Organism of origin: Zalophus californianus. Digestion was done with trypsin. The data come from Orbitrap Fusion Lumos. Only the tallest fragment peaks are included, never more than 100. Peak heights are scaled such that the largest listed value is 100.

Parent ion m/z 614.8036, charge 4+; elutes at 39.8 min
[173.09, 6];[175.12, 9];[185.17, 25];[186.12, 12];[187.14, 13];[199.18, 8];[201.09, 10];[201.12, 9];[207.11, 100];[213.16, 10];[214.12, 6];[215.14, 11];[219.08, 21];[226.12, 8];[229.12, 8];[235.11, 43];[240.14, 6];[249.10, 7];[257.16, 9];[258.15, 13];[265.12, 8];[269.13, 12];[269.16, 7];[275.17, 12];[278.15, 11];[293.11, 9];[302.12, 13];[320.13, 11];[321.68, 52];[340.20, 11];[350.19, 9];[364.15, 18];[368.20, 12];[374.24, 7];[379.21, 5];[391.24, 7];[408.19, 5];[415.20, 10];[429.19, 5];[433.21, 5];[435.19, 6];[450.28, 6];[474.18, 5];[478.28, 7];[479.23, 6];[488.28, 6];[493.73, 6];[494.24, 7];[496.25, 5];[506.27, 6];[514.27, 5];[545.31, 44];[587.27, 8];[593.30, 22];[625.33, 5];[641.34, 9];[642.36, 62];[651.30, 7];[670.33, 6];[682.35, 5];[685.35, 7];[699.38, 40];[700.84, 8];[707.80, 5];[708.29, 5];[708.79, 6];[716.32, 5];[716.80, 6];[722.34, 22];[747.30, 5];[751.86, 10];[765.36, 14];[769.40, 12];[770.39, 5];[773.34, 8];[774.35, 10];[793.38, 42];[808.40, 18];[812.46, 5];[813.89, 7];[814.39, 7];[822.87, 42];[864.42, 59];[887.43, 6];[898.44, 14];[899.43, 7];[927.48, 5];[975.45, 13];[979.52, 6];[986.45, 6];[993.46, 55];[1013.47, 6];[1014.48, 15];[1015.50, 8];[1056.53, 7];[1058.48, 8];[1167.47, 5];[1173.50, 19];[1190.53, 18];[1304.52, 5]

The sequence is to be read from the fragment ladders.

In neutral form, the 4+ precursor at m/z 614.8036 has a mass of 2455.185 Da.

y ladder, read from the C-terminal end, beginning with water plus a proton (19.018):
y2 275.17: +256.15 = a gap (could be K + Q, in either order)
y3 374.24: +99.07 = V
y4 488.28: +114.04 = N
y5 545.31: +57.03 = G
y6 642.36: +97.05 = P
y7 699.38: +57.02 = G
y8 812.46: +113.08 = L/I
y9 927.48: +115.02 = D
y10 1056.53: +129.05 = E
From the end of the y ladder to the whole peptide (MH+): 1399.66 = a gap, not read here

b ladder as read from the N-terminus, with a proton (1.007) as the base:
b2 213.16: +212.15 = a gap (could be L/I + V, in either order)
b4 478.28: +265.12 = a gap (could be H + Q, in either order)
b5 641.34: +163.06 = Y
b6 769.40: +128.06 = Q
b7 898.44: +129.04 = E
b8 1058.48: +160.04 = C(+57.02)
b9 1173.50: +115.02 = D

b 1173.50 plus y 1056.53 differs from the neutral mass plus two protons by 227.17 = a gap (could be K + V, in either order)

What the steps support is [212.15][265.12]YQEC[Carbamidomethyl]D[227.17]EDLGPGNV[256.15]; they leave the rest open. L stands for leucine or isoleucine, which have the same mass.

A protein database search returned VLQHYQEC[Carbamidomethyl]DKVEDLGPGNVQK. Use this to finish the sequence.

212.15: VL, 212.152 by calculation
265.12: QH, 265.117 by calculation
227.17: KV, 227.163 by calculation
256.15: QK, 256.154 by calculation
The whole peptide comes to 2455.180 Da, against 2455.185 measured.

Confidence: very strong
Peak labels:
275.17	y2
374.24	y3
488.28	y4
545.31	y5
642.36	y6
321.68	y6^2
699.38	y7
350.19	y7^2
812.46	y8
927.48	y9
1056.53	y10
213.16	b2
478.28	b4
641.34	b5
769.40	b6
898.44	b7
1058.48	b8
1173.50	b9
651.30	b10^2
700.84	b11^2
765.36	b12^2
822.87	b13^2
257.16	y2-H2O
258.15	y2-NH3
625.33	y6-NH3
682.35	y7-NH3
899.43	y16-H2O^2
185.17	a2
450.28	a4
269.13	internal PGN
368.20	internal PGNV
379.21	internal LQH
429.19	internal QHY
496.25	internal PGNVQ